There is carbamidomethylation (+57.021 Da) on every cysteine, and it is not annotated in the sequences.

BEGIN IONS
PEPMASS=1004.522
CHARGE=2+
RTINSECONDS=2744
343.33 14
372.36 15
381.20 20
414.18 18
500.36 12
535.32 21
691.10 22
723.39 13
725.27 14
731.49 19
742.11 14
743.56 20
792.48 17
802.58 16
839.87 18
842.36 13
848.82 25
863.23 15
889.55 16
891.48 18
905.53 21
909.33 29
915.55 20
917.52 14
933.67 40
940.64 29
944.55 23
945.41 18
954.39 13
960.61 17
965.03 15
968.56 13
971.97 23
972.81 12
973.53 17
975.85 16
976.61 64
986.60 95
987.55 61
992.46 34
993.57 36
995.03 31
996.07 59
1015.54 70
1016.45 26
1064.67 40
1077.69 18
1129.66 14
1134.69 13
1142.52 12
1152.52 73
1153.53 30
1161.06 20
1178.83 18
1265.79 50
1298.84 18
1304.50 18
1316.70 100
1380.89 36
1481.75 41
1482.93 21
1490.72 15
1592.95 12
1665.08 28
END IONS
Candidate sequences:
1) ATLQITDLHANVETEAGPK - 99%
Formula: C86H142N24O31 | Calculated monoisotopic mass: 2007.0273 Da | Protein match: Cysteine desulfurase (sufC, U1FFP1) | Taxon: Cutibacterium granulosum | Precursor neutral mass: 2007.029 Da | Order not fixed by the main ion series: A1-Q4, N11-V12, E13-E15, A16-K19
Labelled peaks:
y4: 372.36
y7: 731.49
y9: 944.55
y10: 1015.54
y11: 1152.52
y12: 1265.79
y13: 1380.89
y13 2+: 691.10
y14: 1481.75
b4: 414.18
b7: 743.56
b9: 993.57
b10: 1064.67
b9-NH3: 976.61
b14-NH3: 1490.72
parent-H2O 2+: 995.03
y10 isotope: 1016.45
y11 isotope: 1153.53
y14 isotope: 1482.93

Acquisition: Sample species: Cutibacterium granulosum DSM 20700. enzyme=trypsin. Setup: Orbitrap Fusion Lumos, CID. Fragment m/z values are accurate only to about 0.5.